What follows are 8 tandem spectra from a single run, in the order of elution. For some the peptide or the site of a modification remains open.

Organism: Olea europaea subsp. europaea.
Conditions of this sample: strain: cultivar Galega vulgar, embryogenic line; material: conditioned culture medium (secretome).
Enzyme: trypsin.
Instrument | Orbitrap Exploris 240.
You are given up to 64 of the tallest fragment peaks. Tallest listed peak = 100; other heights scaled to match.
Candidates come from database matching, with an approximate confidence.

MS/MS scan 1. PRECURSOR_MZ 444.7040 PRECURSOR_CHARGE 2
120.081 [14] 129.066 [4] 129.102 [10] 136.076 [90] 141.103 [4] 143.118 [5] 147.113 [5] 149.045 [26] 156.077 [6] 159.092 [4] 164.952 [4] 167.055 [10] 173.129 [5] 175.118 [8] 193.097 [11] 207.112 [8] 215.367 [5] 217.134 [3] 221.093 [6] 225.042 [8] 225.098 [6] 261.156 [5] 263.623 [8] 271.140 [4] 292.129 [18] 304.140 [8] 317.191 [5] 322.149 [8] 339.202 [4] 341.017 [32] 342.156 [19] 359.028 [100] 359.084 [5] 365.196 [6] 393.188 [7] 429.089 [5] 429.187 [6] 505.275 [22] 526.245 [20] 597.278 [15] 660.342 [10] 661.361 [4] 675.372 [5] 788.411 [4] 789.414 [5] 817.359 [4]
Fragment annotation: [(342.156, "y2"), (429.187, "y3"), (526.245, "y4"), (263.623, "y4++"), (597.278, "y5"), (817.359, "y7"), (129.066, "b2"), (292.129, "b3"), (304.140, "internal PSH-H2O"), (322.149, "internal PSH"), (393.188, "internal APSH"), (136.076, "immonium Y"), (159.092, "immonium W")]
Peptide: AGYAPSHW
Probability: 99%
Mass error: +1.0 ppm
Backbone bonds with an ion: 6 of 7
Measured neutral mass: 887.393 Da
Specificity: one end was not made by the enzyme

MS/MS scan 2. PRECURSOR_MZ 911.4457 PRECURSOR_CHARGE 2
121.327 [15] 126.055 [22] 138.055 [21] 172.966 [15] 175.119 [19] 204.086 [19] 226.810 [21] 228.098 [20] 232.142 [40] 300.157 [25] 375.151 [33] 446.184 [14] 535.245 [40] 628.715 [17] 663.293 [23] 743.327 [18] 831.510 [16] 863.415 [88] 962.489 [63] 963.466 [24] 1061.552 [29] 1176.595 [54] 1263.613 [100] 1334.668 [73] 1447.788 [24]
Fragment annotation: [(175.119, "y1"), (232.142, "y2"), (535.245, "y5"), (663.293, "y6"), (863.415, "y8"), (962.489, "y9"), (1061.552, "y10"), (1176.595, "y11"), (1263.613, "y12"), (1334.668, "y13"), (375.151, "b4"), (228.098, "b3-H2O"), (743.327, "b8-H2O"), (300.157, "internal GEL")]
Peptide: TSGELASDVVSIQSTDGR
Probability: 99%
Mass error: +0.9 ppm
Backbone bonds with an ion: 11 of 17
Measured neutral mass: 1820.877 Da
Specificity: one end was not made by the enzyme

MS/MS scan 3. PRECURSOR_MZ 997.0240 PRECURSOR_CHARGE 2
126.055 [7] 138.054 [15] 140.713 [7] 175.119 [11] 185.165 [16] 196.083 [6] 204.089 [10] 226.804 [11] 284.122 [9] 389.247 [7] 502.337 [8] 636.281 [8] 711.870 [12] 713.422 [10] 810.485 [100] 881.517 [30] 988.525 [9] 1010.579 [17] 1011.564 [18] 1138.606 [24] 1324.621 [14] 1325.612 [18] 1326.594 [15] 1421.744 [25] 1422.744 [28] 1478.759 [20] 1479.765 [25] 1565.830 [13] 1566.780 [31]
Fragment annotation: [(175.119, "y1"), (389.247, "y3"), (502.337, "y4"), (713.422, "y6"), (810.485, "y7"), (881.517, "y8"), (1010.579, "y9"), (1138.606, "y10"), (1421.744, "y13"), (1478.759, "y14"), (185.165, "a2"), (988.525, "prec-NH3++"), (284.122, "internal PGE"), (1422.744, "y13 13C"), (1479.765, "y14 13C")]
Peptide: LVGSASGPGEQEAPPNLTLR
Probability: 99%
Mass error: +2.9 ppm
Backbone bonds with an ion: 10 of 19
Measured neutral mass: 1992.033 Da
Specificity: one end was not made by the enzyme

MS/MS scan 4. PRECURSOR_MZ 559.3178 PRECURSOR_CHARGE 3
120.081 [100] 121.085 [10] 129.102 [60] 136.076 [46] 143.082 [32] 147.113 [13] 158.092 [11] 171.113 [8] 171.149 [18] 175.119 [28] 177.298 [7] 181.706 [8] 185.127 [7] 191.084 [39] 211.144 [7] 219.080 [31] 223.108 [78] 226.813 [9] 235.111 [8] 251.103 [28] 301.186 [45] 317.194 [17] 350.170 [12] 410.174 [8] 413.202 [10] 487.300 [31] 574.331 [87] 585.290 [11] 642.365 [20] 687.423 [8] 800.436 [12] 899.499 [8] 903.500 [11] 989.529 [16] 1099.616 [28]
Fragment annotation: [(175.119, "y1"), (317.194, "y3"), (487.300, "y5"), (574.331, "y6"), (687.423, "y7"), (903.500, "y9"), (1099.616, "y11"), (251.103, "b2"), (350.170, "b3"), (989.529, "b9"), (158.092, "y1-NH3"), (223.108, "a2"), (143.082, "internal AA"), (171.113, "internal GI"), (185.127, "internal IA"), (413.202, "internal PVDT"), (136.076, "immonium Y")]
Peptide: SYVVKPVDTLSGIAAR
Probability: 99%
Mass error: +0.7 ppm
Backbone bonds with an ion: 9 of 15
Measured neutral mass: 1674.932 Da
Specificity: one end was not made by the enzyme

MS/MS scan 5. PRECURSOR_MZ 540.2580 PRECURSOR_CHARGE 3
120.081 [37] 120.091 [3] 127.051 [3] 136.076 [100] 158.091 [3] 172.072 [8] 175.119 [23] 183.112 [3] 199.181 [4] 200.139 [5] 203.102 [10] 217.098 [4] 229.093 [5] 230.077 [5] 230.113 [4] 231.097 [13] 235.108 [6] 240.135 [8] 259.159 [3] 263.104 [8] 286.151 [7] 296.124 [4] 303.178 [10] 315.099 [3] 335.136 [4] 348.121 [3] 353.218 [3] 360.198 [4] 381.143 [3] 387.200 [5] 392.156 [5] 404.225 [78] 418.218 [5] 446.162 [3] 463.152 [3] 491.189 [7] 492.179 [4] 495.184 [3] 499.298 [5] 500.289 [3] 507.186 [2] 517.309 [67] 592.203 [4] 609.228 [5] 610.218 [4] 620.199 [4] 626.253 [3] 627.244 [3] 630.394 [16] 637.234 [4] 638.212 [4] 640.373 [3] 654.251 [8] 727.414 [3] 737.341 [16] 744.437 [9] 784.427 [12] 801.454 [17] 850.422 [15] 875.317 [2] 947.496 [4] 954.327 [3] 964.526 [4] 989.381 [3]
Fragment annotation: [(175.119, "y1"), (303.178, "y2"), (404.225, "y3"), (517.309, "y4"), (259.159, "y4++"), (630.394, "y5"), (744.437, "y6"), (801.454, "y7"), (964.526, "y8"), (263.104, "b2"), (491.189, "b4"), (654.251, "b5"), (158.091, "y1-NH3"), (286.151, "y2-NH3"), (387.200, "y3-NH3"), (499.298, "y4-H2O"), (500.289, "y4-NH3"), (727.414, "y6-NH3"), (784.427, "y7-NH3"), (947.496, "y8-NH3"), (235.108, "a2"), (626.253, "a5"), (172.072, "internal GN"), (229.093, "internal NN"), (230.077, "internal DN"), (230.113, "internal TQ"), (335.136, "internal YGN"), (392.156, "internal NNY"), (507.186, "internal DNNY"), (120.081, "immonium F"), (136.076, "immonium Y")]
Peptide: FDNNYYGNLLTQR picked at isotope +1
Probability: 35%
Alternative assignments: FDN[+0.9840]NYYGNLLTQR, probability 30%; FDNN[+0.9840]YYGNLLTQR, probability 20%
Measured neutral mass: 1617.752 Da (M+1 peak)

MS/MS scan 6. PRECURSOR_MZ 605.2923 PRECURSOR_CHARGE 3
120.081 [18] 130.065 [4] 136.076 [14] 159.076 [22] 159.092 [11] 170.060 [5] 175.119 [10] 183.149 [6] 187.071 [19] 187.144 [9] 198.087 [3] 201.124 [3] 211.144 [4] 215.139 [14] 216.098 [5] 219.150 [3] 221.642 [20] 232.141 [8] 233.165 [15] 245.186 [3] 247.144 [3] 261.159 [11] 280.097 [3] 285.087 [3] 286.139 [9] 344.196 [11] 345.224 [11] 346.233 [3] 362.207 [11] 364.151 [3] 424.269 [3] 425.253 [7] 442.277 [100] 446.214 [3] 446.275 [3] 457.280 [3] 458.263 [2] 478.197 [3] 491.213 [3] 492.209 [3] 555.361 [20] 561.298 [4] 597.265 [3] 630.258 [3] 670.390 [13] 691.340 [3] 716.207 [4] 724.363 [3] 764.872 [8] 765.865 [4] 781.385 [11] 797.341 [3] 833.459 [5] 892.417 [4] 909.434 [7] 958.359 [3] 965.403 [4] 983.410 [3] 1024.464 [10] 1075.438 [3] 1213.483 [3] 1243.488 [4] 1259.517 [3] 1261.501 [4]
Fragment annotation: [(175.119, "y1"), (232.141, "y2"), (345.224, "y3"), (442.277, "y4"), (221.642, "y4++"), (555.361, "y5"), (670.390, "y6"), (691.340, "y13++"), (764.872, "y14++"), (187.071, "b2"), (286.139, "b3"), (1259.517, "b12"), (424.269, "y4-H2O"), (425.253, "y4-NH3"), (159.076, "a2"), (183.149, "internal IP-CO"), (201.124, "internal LS"), (211.144, "internal IP"), (219.150, "internal VF-CO"), (233.165, "internal FL-CO"), (247.144, "internal VF"), (261.159, "internal FL"), (120.081, "immonium F"), (136.076, "immonium Y")]
Peptide: DAVFLSGGPDYDIPLGR with a sodium ion in place of a proton (+21.982 Da); the site is not settled
Probability: 90%
Measured neutral mass: 1812.855 Da

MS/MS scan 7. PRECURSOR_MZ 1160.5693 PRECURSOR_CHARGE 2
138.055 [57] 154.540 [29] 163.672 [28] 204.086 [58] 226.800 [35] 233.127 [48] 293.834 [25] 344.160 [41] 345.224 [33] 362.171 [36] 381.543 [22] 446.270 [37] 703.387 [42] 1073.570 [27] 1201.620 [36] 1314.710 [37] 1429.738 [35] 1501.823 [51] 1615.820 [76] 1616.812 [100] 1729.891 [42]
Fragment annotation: [(345.224, "y3"), (446.270, "y4"), (703.387, "y6"), (1073.570, "y9"), (1201.620, "y10"), (1314.710, "y11"), (1429.738, "y12"), (344.160, "internal PYT-H2O"), (362.171, "internal PYT")]
Peptide: DNPYTIDADLQQEIWATGLR picked at isotope +1
Probability: 85%
Backbone bonds with an ion: 7 of 19
Measured neutral mass: 2319.124 Da (M+1 peak)

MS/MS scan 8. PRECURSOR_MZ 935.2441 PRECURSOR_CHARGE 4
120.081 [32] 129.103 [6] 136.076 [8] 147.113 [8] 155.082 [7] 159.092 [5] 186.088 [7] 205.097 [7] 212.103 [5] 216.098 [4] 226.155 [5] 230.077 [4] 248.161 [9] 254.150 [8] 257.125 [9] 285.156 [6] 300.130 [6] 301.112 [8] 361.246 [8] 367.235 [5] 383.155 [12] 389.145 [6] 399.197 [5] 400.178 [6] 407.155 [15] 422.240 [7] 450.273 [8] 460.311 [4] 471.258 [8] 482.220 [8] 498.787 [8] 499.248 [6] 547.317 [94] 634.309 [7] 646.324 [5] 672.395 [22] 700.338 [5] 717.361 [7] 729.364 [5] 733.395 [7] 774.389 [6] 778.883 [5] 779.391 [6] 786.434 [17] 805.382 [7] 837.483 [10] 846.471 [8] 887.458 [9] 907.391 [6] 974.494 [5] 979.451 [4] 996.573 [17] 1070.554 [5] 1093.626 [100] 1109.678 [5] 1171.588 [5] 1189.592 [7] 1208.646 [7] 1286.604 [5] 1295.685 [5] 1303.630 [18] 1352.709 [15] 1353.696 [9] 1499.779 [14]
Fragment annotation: [(147.113, "y1"), (248.161, "y2"), (361.246, "y3"), (460.311, "y4"), (672.395, "y6"), (786.434, "y7"), (996.573, "y9"), (498.787, "y9++"), (1093.626, "y10"), (547.317, "y10++"), (1208.646, "y11"), (1295.685, "y12"), (1352.709, "y13"), (1499.779, "y14"), (230.077, "b2"), (301.112, "b3"), (400.178, "b4"), (499.248, "b5"), (646.324, "b6"), (717.361, "b7"), (774.389, "b8"), (887.458, "b9"), (974.494, "b10"), (1189.592, "b12"), (1303.630, "b13"), (129.103, "y1-H2O"), (383.155, "b4-NH3"), (482.220, "b5-NH3"), (700.338, "b7-NH3"), (1171.588, "b12-H2O"), (1286.604, "b13-NH3"), (471.258, "a5"), (155.082, "internal PG"), (186.088, "internal AN"), (205.097, "internal FG"), (212.103, "internal NP"), (216.098, "internal SQ"), (254.150, "internal PGV"), (257.125, "internal ANA"), (285.156, "internal NAV"), (367.235, "internal PGVI"), (407.155, "internal FGSD"), (422.240, "internal PPIN"), (120.081, "immonium F")]
Peptide: NN[+0.9840]AVVFAGLSSQNPGVITIANAVFGSDPPINPDVLTK
Probability: 85%
Alternative assignments: N[+0.9840]NAVVFAGLSSQNPGVITIANAVFGSDPPINPDVLTK, probability 10%
The fragments leave the site open.
Mass error: +4.3 ppm
Backbone bonds with an ion: 23 of 36
Measured neutral mass: 3736.947 Da